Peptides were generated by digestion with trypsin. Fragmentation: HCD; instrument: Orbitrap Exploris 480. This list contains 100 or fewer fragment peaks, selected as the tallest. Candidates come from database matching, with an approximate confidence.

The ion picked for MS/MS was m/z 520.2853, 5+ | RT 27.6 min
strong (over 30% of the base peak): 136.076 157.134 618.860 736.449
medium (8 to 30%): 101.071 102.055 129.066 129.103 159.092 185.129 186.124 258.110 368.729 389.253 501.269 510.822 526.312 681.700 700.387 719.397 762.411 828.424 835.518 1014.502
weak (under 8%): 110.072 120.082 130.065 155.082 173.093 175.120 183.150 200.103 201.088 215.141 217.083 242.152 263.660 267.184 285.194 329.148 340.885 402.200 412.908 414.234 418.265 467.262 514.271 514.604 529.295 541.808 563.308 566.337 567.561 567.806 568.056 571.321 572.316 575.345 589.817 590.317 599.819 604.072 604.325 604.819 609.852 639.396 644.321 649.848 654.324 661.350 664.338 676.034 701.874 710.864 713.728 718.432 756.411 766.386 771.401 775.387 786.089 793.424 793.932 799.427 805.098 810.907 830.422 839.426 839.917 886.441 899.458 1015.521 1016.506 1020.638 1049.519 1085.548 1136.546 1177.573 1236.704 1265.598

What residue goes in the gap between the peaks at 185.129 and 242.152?
They sit 57.023 apart, and that matches glycine (G) (residue mass 57.021).

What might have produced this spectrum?
LAGAEIARTEWYSEGKVPLHTLR (99%)

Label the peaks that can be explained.
101.07 int(AG-CO) | 102.06 imm E | 110.07 imm H | 129.07 int(AG) | 136.08 imm Y | 157.13 a(2)+ | 159.09 imm W | 173.09 int(AE-CO) | 175.12 y(1)+ | 185.13 b(2)+ | 186.12 y(3)-H2O++ | 200.10 int(AGA) | 201.09 int(AE) | 215.14 int(TL) | 217.08 int(SE) | 242.15 b(3)+ | 258.11 int(GAE) | 263.66 y(4)++ | 285.19 int(GKV) | 329.15 int(AGAE) | 340.89 y(9)+++ | 368.73 y(6)++ | 389.25 y(3)+ | 402.20 int(SEGK) | 412.91 y(11)+++ | 414.23 int(EGKV) | 418.27 y(7)++ | 467.26 y(12)+++ | 510.82 y(9)++ | 526.31 y(4)+ | 529.30 y(13)+++ | 566.34 y(10)-H2O++ | 575.35 y(10)++ | 599.82 b(11)++ | 609.85 y(11)-H2O++ | 618.86 y(11)++ | 639.40 y(5)+ | 681.70 y(17)+++ | 700.39 y(12)++ | 718.43 y(6)-H2O+ | 719.40 y(18)+++ | 736.45 y(6)+ | 762.41 y(19)+++ | 786.09 y(20)+++ | 793.42 y(13)++ | 793.93 y(13)++ isotope | 805.10 y(21)+++ | 835.52 y(7)+ | 1020.64 y(9)+ | 1236.70 y(11)+

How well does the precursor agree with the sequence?
Taking 520.2825 as the calculated m/z, the error equals +5.4 ppm.

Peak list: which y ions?
y1, y3, y4, y5, y6, y7, y9, y10, y11, y12, y13, y17, y18, y19, y20 and y21.